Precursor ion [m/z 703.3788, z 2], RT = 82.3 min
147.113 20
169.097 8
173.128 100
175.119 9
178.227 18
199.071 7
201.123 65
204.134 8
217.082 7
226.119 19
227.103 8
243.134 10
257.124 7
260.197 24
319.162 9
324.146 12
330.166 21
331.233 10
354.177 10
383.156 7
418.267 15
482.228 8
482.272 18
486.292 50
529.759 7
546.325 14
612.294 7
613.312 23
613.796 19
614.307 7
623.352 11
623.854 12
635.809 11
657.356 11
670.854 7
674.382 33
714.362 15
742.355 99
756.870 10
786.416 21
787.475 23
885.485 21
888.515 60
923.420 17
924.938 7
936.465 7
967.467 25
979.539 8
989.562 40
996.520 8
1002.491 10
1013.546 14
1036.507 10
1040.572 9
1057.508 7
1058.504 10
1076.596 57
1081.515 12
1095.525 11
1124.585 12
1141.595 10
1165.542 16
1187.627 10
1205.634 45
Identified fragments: a2 at 173.128, b2 at 201.123, y8 at 888.515, y10 at 1076.596, y11 at 1205.634, y9 at 989.562, y6 at 674.382, y2 at 260.197, y7 at 787.475, b3 at 330.166, y1 at 147.113, b7-H2O at 714.362, y4 at 418.267, y5 at 546.325, y6-NH3 at 657.356, y11-H2O at 1187.627, b10-NH3 at 1058.504, internal LE at 243.134, y3 at 331.233, internal ES-H2O at 199.071, b10-H2O at 1057.508, internal ES at 217.082, internal QQ at 257.124
Matches: {"SLESTTLQQSALK": "near certain"}
Monoisotopic mass: 1404.7460 Da; Bond coverage: 11 of 12; Protein's organism: Mus musculus

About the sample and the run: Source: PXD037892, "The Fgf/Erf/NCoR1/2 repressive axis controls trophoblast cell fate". The biological material was derived from Mus musculus. Conditions of this sample: strain: TSGFP trophoblast stem cell line; material: trophoblast stem cells; genotype: Tbl1x-3xFlag overexpression; treatment: PD0325901; dose: 3 µM; extract: anti-FLAG co-immunoprecipitation of nuclear extract, on-bead digest; method: Orbitrap Fusion Lumos. Digestion of the proteins employed trypsin. Peptide fragmentation: HCD.